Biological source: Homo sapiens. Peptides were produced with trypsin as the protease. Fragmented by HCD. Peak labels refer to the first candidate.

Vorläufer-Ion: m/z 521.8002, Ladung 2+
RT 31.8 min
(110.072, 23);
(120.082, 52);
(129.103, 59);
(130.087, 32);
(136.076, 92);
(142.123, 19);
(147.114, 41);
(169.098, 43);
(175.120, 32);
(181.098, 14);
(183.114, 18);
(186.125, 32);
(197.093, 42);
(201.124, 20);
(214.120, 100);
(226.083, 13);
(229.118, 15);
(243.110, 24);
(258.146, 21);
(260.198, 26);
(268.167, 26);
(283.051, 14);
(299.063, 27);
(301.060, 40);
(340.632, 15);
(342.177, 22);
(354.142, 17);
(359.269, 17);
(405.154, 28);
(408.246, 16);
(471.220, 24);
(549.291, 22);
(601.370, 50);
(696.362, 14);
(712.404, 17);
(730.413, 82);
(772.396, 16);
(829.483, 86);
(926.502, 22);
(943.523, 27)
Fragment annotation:
  147.114 y1 +K
  260.198 y2 +L
  359.269 y3 +V
  601.370 y5 +NQ
  730.413 y6 +E
  829.483 y7 +V
  943.523 y8 +N
  214.120 b2 +VN
  129.103 y1-18
  130.087 y1-17
  712.404 y6-18
  926.502 y8-17
  197.093 b2-17
  186.125 a2
  201.124 int. VE-28
  229.118 int. VE
  243.110 int. NQ
  342.177 int. NQV
  471.220 int. VENQ
Leading candidate: VNVENQVLK (confident)
Modified residues: none
Chemical formula: C45H79N13O15
Mass error: +3.8 ppm
Share of listed intensity explained: 57%
Bonds covered: 7 of 8
Neutral mass: 1041.586 Da